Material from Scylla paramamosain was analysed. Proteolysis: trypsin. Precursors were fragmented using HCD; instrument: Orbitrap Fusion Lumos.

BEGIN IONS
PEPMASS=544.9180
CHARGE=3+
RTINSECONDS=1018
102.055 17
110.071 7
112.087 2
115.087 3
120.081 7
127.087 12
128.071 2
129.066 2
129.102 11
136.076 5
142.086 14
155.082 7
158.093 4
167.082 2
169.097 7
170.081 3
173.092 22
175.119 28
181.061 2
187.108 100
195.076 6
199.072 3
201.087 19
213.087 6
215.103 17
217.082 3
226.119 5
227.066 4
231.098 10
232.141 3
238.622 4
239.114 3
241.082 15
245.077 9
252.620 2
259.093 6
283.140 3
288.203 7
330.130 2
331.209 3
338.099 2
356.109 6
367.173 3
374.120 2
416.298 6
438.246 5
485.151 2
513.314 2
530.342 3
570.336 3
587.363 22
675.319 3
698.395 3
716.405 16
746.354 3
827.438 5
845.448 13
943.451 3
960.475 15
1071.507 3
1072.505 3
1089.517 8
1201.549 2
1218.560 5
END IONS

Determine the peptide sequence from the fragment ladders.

The precursor sits at m/z 544.9180 with charge 3+, so the neutral mass is 1631.732 Da.

y series, reading in from the C-terminus, initial value water plus a proton (19.018):
y1 175.119: +156.101 = R
y2 288.203: +113.084 = L/I
y3 416.298: +128.095 = K
y4 530.342: +114.044 = N
y5 587.363: +57.021 = G
y6 716.405: +129.042 = E
y7 845.448: +129.043 = E
y8 960.475: +115.027 = D
y9 1089.517: +129.042 = E
y10 1218.560: +129.043 = E
Step from the last y ion to MH+: 414.18 = a stretch that the mass alone does not identify

What the steps support is [414.18 Da]EEDEEGNKLR; they leave the rest open. Read L as L or I.

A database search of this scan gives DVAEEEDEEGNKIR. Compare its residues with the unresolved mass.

414.18 Da is DVAE, whose residues add up to 414.175.
Whole peptide: calculated 1631.727 Da, measured 1631.732.

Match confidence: firm, 99%
Assignments:
* 102.055 = imm E
* 112.087 = imm R-NH3
* 158.093 = y1-NH3
* 173.092 = int(AE-CO)
* 175.119 = y1
* 187.108 = a2
* 201.087 = int(AE)
* 215.103 = b2
* 217.082 = int(ED-CO)
* 227.066 = int(ED-H2O)
* 231.098 = int(EE-CO)
* 241.082 = int(EE-H2O)
* 245.077 = int(ED)
* 259.093 = int(EE)
* 288.203 = y2
* 330.130 = int(AEE)
* 356.109 = int(EED-H2O)
* 374.120 = int(EED)
* 416.298 = y3
* 513.314 = y4-NH3
* 530.342 = y4
* 570.336 = y5-NH3
* 587.363 = y5
* 698.395 = y6-H2O
* 716.405 = y6
* 827.438 = y7-H2O
* 845.448 = y7
* 943.451 = y8-NH3
* 960.475 = y8
* 1071.507 = y9-H2O
* 1072.505 = y9-H2O isotope
* 1089.517 = y9
* 1218.560 = y10